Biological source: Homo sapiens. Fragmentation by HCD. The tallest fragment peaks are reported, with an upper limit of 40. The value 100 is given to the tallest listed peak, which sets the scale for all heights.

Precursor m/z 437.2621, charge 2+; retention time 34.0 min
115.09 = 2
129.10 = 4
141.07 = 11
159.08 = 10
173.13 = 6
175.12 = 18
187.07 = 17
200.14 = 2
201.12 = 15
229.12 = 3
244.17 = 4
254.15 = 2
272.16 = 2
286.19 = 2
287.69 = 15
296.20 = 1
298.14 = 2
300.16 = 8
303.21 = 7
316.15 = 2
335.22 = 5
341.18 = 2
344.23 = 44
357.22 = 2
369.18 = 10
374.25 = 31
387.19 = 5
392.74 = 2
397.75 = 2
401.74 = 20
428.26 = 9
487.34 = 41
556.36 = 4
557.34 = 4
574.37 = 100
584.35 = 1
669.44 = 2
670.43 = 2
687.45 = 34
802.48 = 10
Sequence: ADISLAKR (confidence 50%) / ADLSLAKR (confidence 50%)
Explained peaks for the first candidate:
159.08: a2
173.13: internal IS-CO
175.12: y1
187.07: b2
200.14: internal AK
201.12: internal IS
229.12: internal DI
244.17: y4++
272.16: a3
286.19: y2-NH3
287.69: y5++
298.14: internal DIS-H2O
300.16: b3
303.21: y2
316.15: internal DIS
335.22: y6-H2O++
344.23: y6++
357.22: y3-NH3
369.18: b4-H2O
374.25: y3
387.19: b4
392.74: y7-H2O++
401.74: y7++
428.26: precursor-H2O++
487.34: y4
556.36: y5-H2O
557.34: y5-NH3
574.37: y5
669.44: y6-H2O
687.45: y6
802.48: y7